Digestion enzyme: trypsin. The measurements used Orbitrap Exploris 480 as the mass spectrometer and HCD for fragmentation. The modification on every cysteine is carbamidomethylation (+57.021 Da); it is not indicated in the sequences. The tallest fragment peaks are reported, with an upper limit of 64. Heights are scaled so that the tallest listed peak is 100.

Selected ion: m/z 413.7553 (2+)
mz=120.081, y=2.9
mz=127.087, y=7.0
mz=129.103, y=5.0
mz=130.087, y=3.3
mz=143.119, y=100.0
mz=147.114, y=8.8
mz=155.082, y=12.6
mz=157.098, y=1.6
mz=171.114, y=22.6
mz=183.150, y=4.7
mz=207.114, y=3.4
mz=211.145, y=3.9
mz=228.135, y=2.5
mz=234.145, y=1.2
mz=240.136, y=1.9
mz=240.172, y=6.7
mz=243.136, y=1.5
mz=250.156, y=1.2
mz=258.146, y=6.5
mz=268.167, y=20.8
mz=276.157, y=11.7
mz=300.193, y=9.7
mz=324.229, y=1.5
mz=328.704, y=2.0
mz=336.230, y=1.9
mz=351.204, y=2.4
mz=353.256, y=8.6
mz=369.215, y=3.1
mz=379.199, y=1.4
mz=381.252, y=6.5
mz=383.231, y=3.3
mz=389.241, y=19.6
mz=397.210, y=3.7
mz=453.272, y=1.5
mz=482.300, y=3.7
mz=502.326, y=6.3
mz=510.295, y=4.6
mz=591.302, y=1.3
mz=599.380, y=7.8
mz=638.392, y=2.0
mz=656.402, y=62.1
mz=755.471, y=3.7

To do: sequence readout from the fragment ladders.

The neutral mass is 825.496 Da for the 2+ precursor at m/z 413.7553.

The y series goes from the C-terminus, and its starting value is water plus a proton (19.018):
y1 147.114: +128.096 = K
y2 276.157: +129.043 = E
y3 389.241: +113.084 = L/I
y4 502.326: +113.085 = L/I
y5 599.380: +97.054 = P
y6 656.402: +57.022 = G
y7 755.471: +99.069 = V
Intact peptide (MH+) less the final y ion: 71.03 = A

The b ions, taken from the N-terminus, build up from a proton (1.007):
b2 171.114: +170.107 = a mass that would fit A + V, or G + L/I
b3 228.135: +57.021 = G

Calculated mass 825.496 Da; matched peptide AVGPIIEK. The ladders do not distinguish L from I.

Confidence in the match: 0.99
Explained peaks: 147.11 = y1, 276.16 = y2, 389.24 = y3, 502.33 = y4, 599.38 = y5, 300.19 = y5^2, 656.40 = y6, 328.70 = y6^2, 755.47 = y7, 171.11 = b2, 228.14 = b3, 129.10 = y1-H2O, 130.09 = y1-NH3, 258.15 = y2-H2O, 638.39 = y6-H2O, 143.12 = a2, 127.09 = int GP-CO, 155.08 = int GP, 157.10 = int VG, 183.15 = int PI-CO, 211.15 = int PI, 243.14 = int IE, 268.17 = int GPI, 324.23 = int PII, 381.25 = int GPII, 453.27 = int PIIE